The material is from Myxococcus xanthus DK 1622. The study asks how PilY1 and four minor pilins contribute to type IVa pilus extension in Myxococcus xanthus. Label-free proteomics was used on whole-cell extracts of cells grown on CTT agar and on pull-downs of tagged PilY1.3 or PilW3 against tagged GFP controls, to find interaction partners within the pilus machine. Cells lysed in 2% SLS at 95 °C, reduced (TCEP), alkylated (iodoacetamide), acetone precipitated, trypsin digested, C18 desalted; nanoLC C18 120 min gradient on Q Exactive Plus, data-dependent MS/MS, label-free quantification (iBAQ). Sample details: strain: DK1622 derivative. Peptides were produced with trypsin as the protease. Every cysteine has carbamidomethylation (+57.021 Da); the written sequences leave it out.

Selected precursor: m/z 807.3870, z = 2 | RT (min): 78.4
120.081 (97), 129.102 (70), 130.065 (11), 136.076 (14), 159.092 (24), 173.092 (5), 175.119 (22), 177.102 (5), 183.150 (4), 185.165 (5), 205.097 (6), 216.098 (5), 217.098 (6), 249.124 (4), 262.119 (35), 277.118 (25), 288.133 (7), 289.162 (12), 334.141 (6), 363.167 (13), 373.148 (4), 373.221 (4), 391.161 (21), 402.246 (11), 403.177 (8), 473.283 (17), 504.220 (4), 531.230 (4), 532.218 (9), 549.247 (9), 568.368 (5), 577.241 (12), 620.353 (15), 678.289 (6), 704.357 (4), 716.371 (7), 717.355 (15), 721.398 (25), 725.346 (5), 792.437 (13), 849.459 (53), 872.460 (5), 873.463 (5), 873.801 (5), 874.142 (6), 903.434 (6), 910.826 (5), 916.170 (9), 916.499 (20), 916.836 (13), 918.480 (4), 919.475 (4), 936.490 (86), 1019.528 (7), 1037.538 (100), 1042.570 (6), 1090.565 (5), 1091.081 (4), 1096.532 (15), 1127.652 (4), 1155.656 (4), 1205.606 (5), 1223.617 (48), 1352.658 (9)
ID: GGFEWTSGATFALNR
Confidence in the match: 0.99
Mods: none
Chemical formula: C73H104N20O22
Calculated mass: 1612.7634 Da
Matched intensity: 71%
Cleavages seen: 12 of 14
Precursor neutral mass: 1612.759 Da
Order not shown by the fragments: G1-F3
Fragment assignments: imm. F at 120.081 | imm. W at 159.092 | int. AT at 173.092 | y1 at 175.119 | int. GF-CO at 177.102 | int. GF at 205.097 | int. SGA at 216.098 | int. TF at 249.124 | b3 at 262.119 | int. FE at 277.118 | int. WT at 288.133 | y2 at 289.162 | int. GFE at 334.141 | a4 at 363.167 | b4-H2O at 373.148 | b4 at 391.161 | y3 at 402.246 | y4 at 473.283 | a5 at 549.247 | b5 at 577.241 | y5 at 620.353 | b6 at 678.289 | y6 at 721.398 | y7 at 792.437 | y8 at 849.459 | y9-H2O at 918.480 | y9 at 936.490 | y10-H2O at 1019.528 | y10 at 1037.538 | y11-H2O at 1205.606 | y11 at 1223.617 | y12 at 1352.658